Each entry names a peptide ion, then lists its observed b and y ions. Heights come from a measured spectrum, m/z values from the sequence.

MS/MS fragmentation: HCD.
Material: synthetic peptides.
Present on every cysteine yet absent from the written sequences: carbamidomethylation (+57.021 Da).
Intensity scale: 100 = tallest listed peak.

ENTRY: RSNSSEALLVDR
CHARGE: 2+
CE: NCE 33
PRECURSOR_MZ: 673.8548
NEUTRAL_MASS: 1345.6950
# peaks
{175.119, 100} <y1>
{244.140, 2} <b2>
{290.146, 4} <y2>
{358.183, 2} <b3>
{366.667, 5} <b7++>
{389.214, 3} <y3>
{423.209, 11} <b8++>
{445.215, 2} <b4>
{479.751, 4} <b9++>
{502.298, 3} <y4>
{615.382, 3} <y5>
{661.290, 13} <b6>
{686.420, 14} <y6>
{732.327, 11} <b7>
{815.462, 2} <y7>
{845.411, 19} <b8>
{902.494, 4} <y8>
{958.495, 17} <b9>
{989.526, 4} <y9>
{1057.564, 7} <b10>
{1103.569, 6} <y10>
{1172.591, 52} <b11>
{1190.601, 16} <y11>
//

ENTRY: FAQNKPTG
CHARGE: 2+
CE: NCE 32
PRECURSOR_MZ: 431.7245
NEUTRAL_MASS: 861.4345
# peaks
{177.087, 16} <y2>
{219.113, 52} <b2>
{274.140, 100} <y3>
{402.235, 34} <y4>
{516.278, 38} <y5>
{644.336, 20} <y6>
{686.362, 5} <b6>
{715.373, 56} <y7>
//

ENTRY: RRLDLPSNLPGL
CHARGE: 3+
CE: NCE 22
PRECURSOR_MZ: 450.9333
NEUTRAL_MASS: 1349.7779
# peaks
{132.102, 3} <y1>
{286.176, 39} <y3>
{476.770, 24} <b8++>
{533.312, 100} <b9++>
{541.320, 2} <b4>
{610.349, 21} <b11++>
//

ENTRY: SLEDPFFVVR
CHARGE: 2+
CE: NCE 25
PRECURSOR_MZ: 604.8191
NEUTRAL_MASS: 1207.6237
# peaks
{175.119, 8} <y1>
{201.123, 100} <b2>
{274.187, 12} <y2>
{330.166, 19} <b3>
{373.256, 12} <y3>
{382.726, 32} <y6++>
{440.240, 5} <y7++>
{445.193, 25} <b4>
{504.761, 4} <y8++>
{520.324, 9} <y4>
{542.246, 1} <b5>
{561.303, 3} <y9++>
{667.393, 6} <y5>
{689.314, 1} <b6>
{764.445, 84} <y6>
{836.383, 2} <b7>
{879.472, 39} <y7>
{935.451, 2} <b8>
{1008.515, 59} <y8>
//

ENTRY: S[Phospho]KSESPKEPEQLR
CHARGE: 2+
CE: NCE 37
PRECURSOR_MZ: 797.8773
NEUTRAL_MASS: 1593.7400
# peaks
{175.119, 16} <y1>
{288.203, 3} <y2>
{296.101, 2} <b2>
{386.203, 2} <y6++>
{416.262, 14} <y3>
{450.251, 4} <y7++>
{498.777, 13} <y8++>
{542.293, 10} <y9++>
{545.304, 3} <y4>
{606.815, 6} <y10++>
{642.357, 96} <y5>
{650.331, 19} <y11++>
{714.378, 10} <y12++>
{771.400, 32} <y6>
{899.495, 13} <y7>
{996.547, 100} <y8>
{1083.579, 51} <y9>
{1212.622, 42} <y10>
{1299.654, 26} <y11>
//

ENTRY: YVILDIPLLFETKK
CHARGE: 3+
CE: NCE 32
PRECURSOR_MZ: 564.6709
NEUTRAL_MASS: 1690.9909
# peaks
{147.113, 3} <y1>
{263.139, 38} <b2>
{275.208, 2} <y2>
{376.223, 3} <b3>
{376.255, 4} <y3>
{383.229, 1} <y6++>
{488.297, 35} <y8++>
{489.307, 4} <b4>
{505.298, 5} <y4>
{544.839, 9} <y9++>
{602.353, 5} <y10++>
{604.334, 8} <b5>
{652.366, 19} <y5>
{658.895, 11} <y11++>
{715.437, 10} <y12++>
{717.418, 5} <b6>
{764.971, 1} <y13++>
{765.451, 17} <y6>
{814.471, 1} <b7>
{878.535, 9} <y7>
{975.587, 100} <y8>
{1088.671, 6} <y9>
{1203.698, 19} <y10>
{1316.782, 4} <y11>
//

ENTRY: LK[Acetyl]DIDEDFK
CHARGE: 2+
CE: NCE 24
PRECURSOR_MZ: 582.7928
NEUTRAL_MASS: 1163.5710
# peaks
{147.113, 6} <y1>
{284.197, 43} <b2>
{294.181, 22} <y2>
{399.224, 14} <b3>
{409.208, 3} <y3>
{512.308, 4} <b4>
{526.251, 24} <y8++>
{538.251, 6} <y4>
{627.335, 4} <b5>
{653.278, 12} <y5>
{766.362, 13} <y6>
{871.404, 10} <b7>
{881.389, 100} <y7>
{1018.473, 1} <b8>
{1051.494, 16} <y8>
//